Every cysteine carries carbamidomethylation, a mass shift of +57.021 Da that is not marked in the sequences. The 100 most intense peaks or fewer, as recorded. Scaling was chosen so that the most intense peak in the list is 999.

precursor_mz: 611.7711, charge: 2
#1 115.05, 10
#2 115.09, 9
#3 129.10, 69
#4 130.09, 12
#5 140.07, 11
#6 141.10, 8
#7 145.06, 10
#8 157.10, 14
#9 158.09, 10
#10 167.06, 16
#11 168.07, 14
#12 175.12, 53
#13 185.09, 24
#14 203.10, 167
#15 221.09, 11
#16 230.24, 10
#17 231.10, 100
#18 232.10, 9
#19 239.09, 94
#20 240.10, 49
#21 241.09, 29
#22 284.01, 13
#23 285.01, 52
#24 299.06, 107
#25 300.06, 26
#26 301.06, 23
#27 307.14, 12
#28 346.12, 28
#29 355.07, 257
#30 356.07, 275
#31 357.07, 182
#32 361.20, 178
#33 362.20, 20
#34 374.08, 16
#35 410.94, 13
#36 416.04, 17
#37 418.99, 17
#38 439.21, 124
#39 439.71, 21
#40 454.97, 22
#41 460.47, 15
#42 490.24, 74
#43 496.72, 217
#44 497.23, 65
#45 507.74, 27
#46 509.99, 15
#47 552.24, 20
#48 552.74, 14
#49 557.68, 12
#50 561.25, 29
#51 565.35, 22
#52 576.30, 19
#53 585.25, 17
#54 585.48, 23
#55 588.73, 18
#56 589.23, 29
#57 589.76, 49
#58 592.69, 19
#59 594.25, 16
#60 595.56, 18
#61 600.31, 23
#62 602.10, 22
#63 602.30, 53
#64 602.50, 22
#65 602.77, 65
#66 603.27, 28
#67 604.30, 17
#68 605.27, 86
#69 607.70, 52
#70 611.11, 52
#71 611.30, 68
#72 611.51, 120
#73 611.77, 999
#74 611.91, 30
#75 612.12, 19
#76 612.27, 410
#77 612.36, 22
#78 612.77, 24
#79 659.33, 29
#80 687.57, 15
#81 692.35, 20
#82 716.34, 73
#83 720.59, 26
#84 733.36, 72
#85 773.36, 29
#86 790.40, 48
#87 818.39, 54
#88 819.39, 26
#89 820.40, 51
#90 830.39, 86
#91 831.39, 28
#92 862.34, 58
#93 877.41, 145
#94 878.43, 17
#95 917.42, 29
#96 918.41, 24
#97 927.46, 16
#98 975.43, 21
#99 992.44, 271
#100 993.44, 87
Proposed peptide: TEDGSKDEWR
Estimated confidence: 0.99
Modified residues: none | Elemental formula: C50H75N15O21 | Explained intensity: 57% | Protein: Spindlin-1 (SPIN1, Q9Y657) | Position in protein: 143-152 | Organism: Homo sapiens | Observed mass: 1221.528 Da | Residues whose order the peaks leave open: none
Peaks accounted for: 175.12 [y1] | 361.20 [y2] | 490.24 [y3] | 605.27 [y4] | 733.36 [y5] | 820.40 [y6] | 877.41 [y7] | 439.21 [y7^2] | 992.44 [y8] | 496.72 [y8^2] | 561.25 [y9^2] | 231.10 [b2] | 346.12 [b3] | 862.34 [b8] | 158.09 [y1-NH3] | 716.34 [y5-NH3] | 552.24 [y9-H2O^2] | 203.10 [a2] | 602.77 [precursor-H2O^2] | 611.77 [precursor^2] | 145.06 [internal GS] | 232.10 [b2 isotope] | 362.20 [y2 isotope] | 439.71 [y7^2 isotope] | 497.23 [y8^2 isotope] | 552.74 [y9-H2O^2 isotope] | 603.27 [precursor-H2O^2 isotope] | 612.27 [precursor^2 isotope] | 612.77 [precursor^2 2nd isotope] | 993.44 [y8 isotope]

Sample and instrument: Sample from Homo sapiens. Precursor fragmentation: HCD.